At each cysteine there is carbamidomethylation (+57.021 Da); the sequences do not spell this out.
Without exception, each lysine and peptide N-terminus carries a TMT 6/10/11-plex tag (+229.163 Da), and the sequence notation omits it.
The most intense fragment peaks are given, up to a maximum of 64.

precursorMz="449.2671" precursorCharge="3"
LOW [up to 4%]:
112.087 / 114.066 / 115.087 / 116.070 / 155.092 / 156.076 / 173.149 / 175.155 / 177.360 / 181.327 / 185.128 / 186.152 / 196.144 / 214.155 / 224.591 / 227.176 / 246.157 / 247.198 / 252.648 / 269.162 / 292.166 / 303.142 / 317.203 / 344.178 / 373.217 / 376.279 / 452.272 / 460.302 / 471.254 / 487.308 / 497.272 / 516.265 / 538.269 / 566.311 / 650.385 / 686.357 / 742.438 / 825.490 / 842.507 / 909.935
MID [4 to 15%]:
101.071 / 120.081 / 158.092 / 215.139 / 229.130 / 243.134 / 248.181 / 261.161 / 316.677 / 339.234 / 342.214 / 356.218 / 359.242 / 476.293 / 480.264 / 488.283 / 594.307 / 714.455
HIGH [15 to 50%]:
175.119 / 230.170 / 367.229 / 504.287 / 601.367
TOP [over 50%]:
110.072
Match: HHQIIELAR
Conf.: 99%
PTMs: only the fixed ones; Mass error: -2.6 ppm; Intensity explained: 80%; Observed mass: 1344.779 Da; Order taken from the database: none
Ions assigned: 101.071 immonium Q, 110.072 immonium H, 112.087 immonium R-NH3, 158.092 y1-NH3, 175.119 y1, 185.128 LA internal, 215.139 IE-CO internal, 227.176 II internal, 229.130 y2-NH3, 230.170 intact tag, 243.134 IE internal, 246.157 y2, 252.648 b2++, 316.677 b3++, 339.234 a1, 342.214 y3-NH3, 356.218 IIE internal, 359.242 y3, 367.229 b1, 373.217 b4++, 471.254 y4-NH3, 476.293 a2, 488.283 y4, 504.287 b2, 601.367 y5, 714.455 y6, 825.490 y7-NH3, 842.507 y7

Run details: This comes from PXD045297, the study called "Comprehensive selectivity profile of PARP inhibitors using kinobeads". The origin of the sample is Homo sapiens. Sample details: material: lysate mix of HEK293, K-562, HepG2 cells and placenta; method: kinobeads pull-down, TMT labelled. Digest: trypsin.